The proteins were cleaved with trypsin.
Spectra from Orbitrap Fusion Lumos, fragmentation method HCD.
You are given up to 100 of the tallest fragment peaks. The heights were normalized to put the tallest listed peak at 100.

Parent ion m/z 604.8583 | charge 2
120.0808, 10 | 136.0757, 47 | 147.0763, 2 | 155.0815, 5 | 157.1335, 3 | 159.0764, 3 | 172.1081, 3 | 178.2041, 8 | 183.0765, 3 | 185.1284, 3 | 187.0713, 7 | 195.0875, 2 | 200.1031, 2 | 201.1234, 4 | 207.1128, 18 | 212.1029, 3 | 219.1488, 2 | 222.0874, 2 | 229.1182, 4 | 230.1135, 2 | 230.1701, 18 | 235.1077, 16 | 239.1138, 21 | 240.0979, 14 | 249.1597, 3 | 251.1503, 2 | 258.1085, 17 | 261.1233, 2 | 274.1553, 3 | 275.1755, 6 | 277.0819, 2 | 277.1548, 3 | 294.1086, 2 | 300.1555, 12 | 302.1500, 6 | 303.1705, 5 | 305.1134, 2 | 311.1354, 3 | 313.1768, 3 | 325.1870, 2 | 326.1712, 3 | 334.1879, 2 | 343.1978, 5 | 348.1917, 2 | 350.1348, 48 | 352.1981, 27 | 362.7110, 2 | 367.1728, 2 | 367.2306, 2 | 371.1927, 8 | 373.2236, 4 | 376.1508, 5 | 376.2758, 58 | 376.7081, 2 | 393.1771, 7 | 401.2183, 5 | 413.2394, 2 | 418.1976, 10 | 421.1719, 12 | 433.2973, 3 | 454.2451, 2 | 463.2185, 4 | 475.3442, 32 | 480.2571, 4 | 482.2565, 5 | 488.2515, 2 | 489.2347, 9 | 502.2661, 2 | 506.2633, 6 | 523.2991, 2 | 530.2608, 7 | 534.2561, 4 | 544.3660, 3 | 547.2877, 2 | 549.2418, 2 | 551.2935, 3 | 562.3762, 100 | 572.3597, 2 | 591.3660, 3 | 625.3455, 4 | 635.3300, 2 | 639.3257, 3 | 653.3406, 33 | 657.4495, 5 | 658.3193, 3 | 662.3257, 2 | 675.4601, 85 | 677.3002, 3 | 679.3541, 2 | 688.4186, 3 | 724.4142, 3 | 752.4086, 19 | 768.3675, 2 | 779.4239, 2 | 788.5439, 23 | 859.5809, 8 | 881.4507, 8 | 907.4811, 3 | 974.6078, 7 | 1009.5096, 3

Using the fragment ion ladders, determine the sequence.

With m/z 604.8583 and charge 2+, the precursor has a neutral mass of 1207.702 Da.

For the y series, read from the C-terminus and start from water plus a proton (19.018):
y1 376.2758: +357.2580 = K(+229.16)
y2 475.3442: +99.0684 = V
y3 562.3762: +87.0320 = S
y4 675.4601: +113.0839 = L/I
y5 788.5439: +113.0838 = L/I
y6 859.5809: +71.0370 = A
y7 974.6078: +115.0269 = D
Delta (MH+ - last y): 234.10 = perhaps A + Y, or F + S, or H + P (order unknown)

For the b series, read from the N-terminus and start from a proton (1.007):
b2 235.1077: +234.1004 = perhaps A + Y, or F + S, or H + P (order unknown)
b3 350.1348: +115.0271 = D
b4 421.1719: +71.0371 = A
b5 534.2561: +113.0842 = L/I

What the steps support is {234.1004}DALLSVK(tmt); they leave the rest open. L = Leu or Ile.

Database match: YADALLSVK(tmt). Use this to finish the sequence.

YA weighs 234.100, for the gap of 234.1004.
The whole peptide comes to 1207.702 Da, against 1207.702 measured.

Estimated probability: 99%
Interpreted peaks: [(136.0757, "Imm-Y"), (157.1335, "int(AL-CO)"), (159.0764, "int(AD-CO)"), (185.1284, "int(AL)"), (187.0713, "int(AD)"), (201.1234, "int(LS)"), (207.1128, "a2+"), (230.1701, "tag ion"), (235.1077, "b2+"), (258.1085, "int(ADA)"), (300.1555, "int(DAL)"), (350.1348, "b3+"), (371.1927, "int(ADAL)"), (376.2758, "y1+"), (393.1771, "a4+"), (413.2394, "int(DALL)"), (421.1719, "b4+"), (475.3442, "y2+"), (506.2633, "a5+"), (534.2561, "b5+"), (544.3660, "y3-H2O+"), (562.3762, "y3+"), (657.4495, "y4-H2O+"), (675.4601, "y4+"), (788.5439, "y5+"), (859.5809, "y6+"), (974.6078, "y7+")]